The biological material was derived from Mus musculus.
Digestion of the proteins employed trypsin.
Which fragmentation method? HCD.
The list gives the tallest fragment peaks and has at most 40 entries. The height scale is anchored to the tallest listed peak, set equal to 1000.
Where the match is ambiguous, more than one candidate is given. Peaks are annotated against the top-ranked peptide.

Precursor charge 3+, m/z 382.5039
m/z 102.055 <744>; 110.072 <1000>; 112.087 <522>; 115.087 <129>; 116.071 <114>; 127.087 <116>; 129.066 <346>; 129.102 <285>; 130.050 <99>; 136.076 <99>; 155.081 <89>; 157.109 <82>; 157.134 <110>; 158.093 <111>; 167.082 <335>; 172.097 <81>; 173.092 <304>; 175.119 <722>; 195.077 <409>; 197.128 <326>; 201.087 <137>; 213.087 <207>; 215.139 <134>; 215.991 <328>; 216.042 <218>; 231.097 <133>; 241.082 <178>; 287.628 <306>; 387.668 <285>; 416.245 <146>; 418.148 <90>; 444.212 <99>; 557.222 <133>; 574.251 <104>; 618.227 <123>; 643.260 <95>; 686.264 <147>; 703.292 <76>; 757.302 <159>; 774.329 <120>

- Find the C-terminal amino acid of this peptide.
  R (arginine).

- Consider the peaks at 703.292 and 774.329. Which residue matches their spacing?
  The spacing of 71.037 matches alanine (A), whose residue mass is 71.037.

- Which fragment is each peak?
  175.119: y1
574.251: y3
287.628: y3^2+
703.292: y4
774.329: y5
387.668: y5^2+
444.212: y6^2+
157.109: y1-H2O
158.093: y1-NH3
557.222: y3-NH3
686.264: y4-NH3
757.302: y5-NH3
241.082: b2-H2O
102.055: a1
231.097: a2
112.087: imm R-NH3
136.076: imm Y
216.042: imm Y(ph)

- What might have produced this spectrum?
  EEIAEY[Phospho]RR
Probability: 0.99
Competing matches: none found

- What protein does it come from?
  Neurofilament medium polypeptide (Nefm, P08553), residues 313 to 320.

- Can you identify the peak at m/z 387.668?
  The ion y5^2+ accounts for m/z 387.668: the last 5 residues (AEYRR), charge 2+.

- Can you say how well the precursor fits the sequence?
  The deviation from the calculated m/z of 382.5044 is -1.3 ppm.

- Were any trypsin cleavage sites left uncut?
  No cut occurred after R7, so the count is 1.